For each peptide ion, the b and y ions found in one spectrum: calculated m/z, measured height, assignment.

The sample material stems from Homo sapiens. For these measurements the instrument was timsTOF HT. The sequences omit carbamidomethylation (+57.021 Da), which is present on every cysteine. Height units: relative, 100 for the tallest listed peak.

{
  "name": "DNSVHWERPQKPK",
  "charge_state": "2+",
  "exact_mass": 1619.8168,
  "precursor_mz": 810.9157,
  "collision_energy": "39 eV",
  "ions": [[317.109, 76, "b3"], [553.237, 100, "b5"], [597.372, 78, "y5"], [739.316, 68, "b6"], [753.473, 99, "y6"], [868.358, 94, "b7"], [882.516, 51, "y7"], [1024.459, 100, "b8"], [1068.595, 54, "y8"], [1377.666, 41, "b11"]]
}

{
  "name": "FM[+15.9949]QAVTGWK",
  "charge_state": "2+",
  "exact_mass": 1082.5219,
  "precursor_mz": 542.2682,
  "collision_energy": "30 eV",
  "ions": [[295.111, 54, "b2"], [333.192, 41, "y2"], [390.214, 18, "y3"], [491.261, 100, "y4"], [494.207, 29, "b4"], [590.330, 32, "y5"], [661.367, 53, "y6"], [751.344, 26, "b7"], [789.425, 38, "y7"], [936.461, 26, "y8"], [937.424, 25, "b8"]]
}

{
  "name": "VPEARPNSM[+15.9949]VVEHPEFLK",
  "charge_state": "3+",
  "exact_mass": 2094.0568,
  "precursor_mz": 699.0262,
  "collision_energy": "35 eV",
  "ions": [[326.171, 39, "b3"], [407.265, 29, "y3"], [450.235, 74, "y7^2+"], [499.740, 77, "b9^2+"], [549.274, 58, "b10^2+"], [633.361, 22, "y5"], [666.337, 91, "y11^2+"], [764.405, 58, "b7"], [770.420, 25, "y6"], [844.907, 52, "b15^2+"], [849.935, 48, "y14^2+"], [885.454, 46, "y15^2+"], [899.462, 29, "y7"], [918.441, 52, "b16^2+"], [949.975, 35, "y16^2+"], [974.983, 37, "b17^2+"], [998.472, 53, "b9"], [998.501, 100, "y17^2+"], [998.531, 25, "y8"], [1097.541, 31, "b10"], [1325.652, 57, "b12"]]
}

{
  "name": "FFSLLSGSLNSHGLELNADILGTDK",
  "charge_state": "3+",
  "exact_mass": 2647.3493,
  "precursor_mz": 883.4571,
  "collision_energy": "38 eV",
  "ions": [[267.150, 91, "y5^2+"], [495.260, 38, "b4"], [530.288, 95, "y10^2+"], [730.880, 95, "b14^2+"], [832.441, 69, "y8"], [948.987, 63, "y18^2+"], [977.497, 47, "y19^2+"], [1021.013, 59, "y20^2+"], [1077.556, 63, "y21^2+"], [1177.614, 100, "y23^2+"]]
}

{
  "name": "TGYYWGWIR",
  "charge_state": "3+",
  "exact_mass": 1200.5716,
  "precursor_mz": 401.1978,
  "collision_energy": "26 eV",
  "ions": [[288.203, 100, "y2"], [474.282, 86, "y3"], [531.304, 49, "y4"], [717.383, 43, "y5"], [728.304, 64, "b6"], [880.446, 41, "y6"]]
}

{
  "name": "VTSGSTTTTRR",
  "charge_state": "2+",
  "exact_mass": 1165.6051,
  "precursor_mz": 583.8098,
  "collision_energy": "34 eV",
  "ions": [[533.315, 94, "y4"], [634.304, 50, "b7"], [634.363, 36, "y5"], [735.411, 59, "y6"], [836.400, 100, "b9"], [879.464, 52, "y8"], [966.496, 49, "y9"], [992.501, 48, "b10"], [1067.544, 36, "y10"]]
}

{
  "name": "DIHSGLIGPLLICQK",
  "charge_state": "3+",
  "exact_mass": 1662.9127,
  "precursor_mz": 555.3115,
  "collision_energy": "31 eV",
  "ions": [[366.177, 40, "b3"], [397.214, 60, "b8^2+"], [435.202, 50, "y3"], [436.257, 43, "y7^2+"], [453.209, 51, "b4"], [510.231, 21, "b5"], [548.286, 41, "y4"], [623.315, 32, "b6"], [661.370, 100, "y5"], [736.399, 30, "b7"], [774.454, 44, "y6"], [793.420, 37, "b8"], [871.507, 33, "y7"], [928.528, 60, "y8"], [1003.557, 24, "b10"]]
}

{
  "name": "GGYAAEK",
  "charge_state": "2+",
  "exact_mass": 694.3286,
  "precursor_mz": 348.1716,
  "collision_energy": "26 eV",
  "ions": [[278.114, 24, "b3"], [347.193, 42, "y3"], [349.151, 27, "b4"], [418.230, 100, "y4"], [549.230, 32, "b6"], [581.293, 87, "y5"]]
}

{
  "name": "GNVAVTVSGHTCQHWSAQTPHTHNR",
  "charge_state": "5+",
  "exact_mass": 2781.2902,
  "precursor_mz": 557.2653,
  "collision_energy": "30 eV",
  "ions": [[289.162, 56, "y2"], [381.194, 77, "y6^2+"], [426.221, 47, "y3"], [431.718, 60, "y7^2+"], [527.268, 44, "y4"], [574.781, 20, "y10^2+"], [664.327, 31, "y5"], [667.821, 81, "y11^2+"], [736.351, 100, "y12^2+"], [761.380, 75, "y6"], [862.428, 41, "y7"], [880.395, 50, "y14^2+"], [930.919, 29, "y15^2+"], [990.486, 40, "y8"], [1061.524, 54, "y9"], [1071.475, 37, "y18^2+"], [1148.556, 62, "y10"], [1334.635, 39, "y11"], [1599.752, 33, "y13"]]
}

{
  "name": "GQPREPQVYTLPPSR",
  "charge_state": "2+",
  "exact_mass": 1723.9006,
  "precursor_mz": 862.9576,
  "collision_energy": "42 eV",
  "ions": [[439.241, 90, "b4"], [456.257, 66, "y4"], [569.341, 75, "y5"], [670.388, 51, "y6"], [833.452, 79, "y7"], [1157.631, 100, "y10"], [1269.659, 70, "b11"], [1550.796, 34, "b14"]]
}

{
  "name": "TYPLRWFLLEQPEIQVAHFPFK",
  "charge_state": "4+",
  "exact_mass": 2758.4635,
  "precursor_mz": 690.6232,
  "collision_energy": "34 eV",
  "ions": [[294.181, 38, "y2"], [391.234, 58, "y3"], [631.356, 33, "b5"], [656.856, 100, "y11^2+"], [746.398, 54, "y6"], [845.467, 27, "y7"], [964.504, 27, "b7"], [973.525, 22, "y8"], [1077.588, 36, "b8"], [1086.609, 32, "y9"], [1215.652, 33, "y10"], [1312.705, 24, "y11"]]
}